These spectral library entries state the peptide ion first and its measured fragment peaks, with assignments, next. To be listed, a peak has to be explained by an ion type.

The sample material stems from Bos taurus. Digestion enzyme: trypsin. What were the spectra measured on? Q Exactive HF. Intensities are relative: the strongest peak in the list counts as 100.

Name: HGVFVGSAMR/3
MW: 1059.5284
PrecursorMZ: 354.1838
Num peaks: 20
104.054 6 M immonium
110.071 36 H immonium
120.081 51 F immonium
131.082 17 SA-CO internal
158.092 5 y1-NH3
159.077 8 SA internal
175.119 34 y1
195.088 45 b2
252.124 12 y5-H2O^2+
276.147 20 b3-H2O
289.132 10 y2-NH3
294.157 61 b3
306.159 23 y2
377.197 23 y3
413.230 23 a4
441.225 100 b4
464.225 22 y4
503.239 28 y5-H2O
521.250 84 y5
540.291 7 b5
Match probability: 99%